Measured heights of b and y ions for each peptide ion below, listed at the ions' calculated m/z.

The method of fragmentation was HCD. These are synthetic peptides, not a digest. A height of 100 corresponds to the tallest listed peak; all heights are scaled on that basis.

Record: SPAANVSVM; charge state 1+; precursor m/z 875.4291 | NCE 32
185.092,26 (b2)
256.129,75 (b3)
327.166,65 (b4)
336.159,6 (y3)
441.209,100 (b5)
540.278,74 (b6)
627.310,13 (b7)
691.344,9 (y7)

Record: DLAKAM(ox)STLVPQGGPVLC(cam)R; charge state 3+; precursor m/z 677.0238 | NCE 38
175.119,39 (y1)
229.118,17 (b2)
300.155,8 (b3)
322.681,5 (y5++)
323.665,4 (b6++)
335.150,9 (y2)
428.250,4 (b4)
443.732,3 (y8++)
448.234,17 (y3)
492.258,34 (y9++)
499.287,9 (b5)
547.302,4 (y4)
644.355,18 (y5)
646.323,10 (b6)
701.376,21 (y6)
733.355,3 (b7)
758.398,93 (y7)
834.403,9 (b8)
886.456,30 (y8)
947.487,9 (b9)
983.509,100 (y9)
1082.578,3 (y10)

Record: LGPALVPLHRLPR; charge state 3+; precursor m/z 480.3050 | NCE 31
171.113,5 (b2)
175.119,2 (y1)
268.166,4 (b3)
272.172,1 (y2)
339.203,4 (b4)
385.256,1 (y3)
444.780,44 (y7++)
452.287,1 (b5)
494.314,41 (y8++)
550.856,93 (y9++)
551.355,48 (b6)
586.375,100 (y10++)
634.901,36 (y11++)
663.412,61 (y12++)
888.553,3 (y7)

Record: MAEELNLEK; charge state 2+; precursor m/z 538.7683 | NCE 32
147.113,16 (y1)
203.085,59 (b2)
276.155,13 (y2)
332.127,14 (b3)
389.239,20 (y3)
461.170,4 (b4)
503.282,30 (y4)
616.366,36 (y5)
688.297,3 (b6)
745.409,47 (y6)
801.381,2 (b7)
874.452,100 (y7)
930.424,2 (b8)
945.489,98 (y8)

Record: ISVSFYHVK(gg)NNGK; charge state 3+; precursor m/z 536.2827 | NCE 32
147.113,11 (y1)
201.123,27 (b2)
204.134,13 (y2)
318.177,7 (y3)
432.220,15 (y4)
455.746,21 (y7++)
537.278,23 (y8++)
610.812,19 (y9++)
645.336,5 (b10++)
654.328,81 (y10++)
674.358,34 (y5)
703.862,56 (y11++)
730.868,1 (b12++)
747.378,100 (y12++)
773.426,30 (y6)
910.485,38 (y7)
1073.549,17 (y8)
1220.617,6 (y9)
1307.649,7 (y10)

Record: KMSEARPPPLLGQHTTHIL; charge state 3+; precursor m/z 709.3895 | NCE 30
132.102,7 (y1)
245.186,25 (y2)
260.143,19 (b2)
347.175,3 (b3)
361.203,5 (y6++)
382.245,31 (y3)
400.708,5 (b7++)
449.234,22 (b8++)
453.743,8 (y8++)
476.217,3 (b4)
483.293,15 (y4)
497.761,17 (b9++)
510.285,7 (y9++)
547.254,3 (b5)
554.303,31 (b10++)
584.340,12 (y5)
610.845,20 (b11++)
639.355,10 (b12++)
663.880,3 (y12++)
703.385,54 (b13++)
712.406,10 (y13++)
721.399,15 (y6)
771.914,24 (b14++)
800.408,20 (b7)
822.438,27 (b15++)
825.976,15 (y15++)
849.458,5 (y7)
872.962,32 (b16++)
890.497,10 (y16++)
906.479,25 (y8)
934.013,100 (y17++)
941.491,49 (b17++)
999.533,69 (y18++)
1019.563,12 (y9)
1107.598,15 (b10)
1229.700,5 (y11)
1277.703,7 (b12)
1405.762,5 (b13)
1423.806,5 (y13)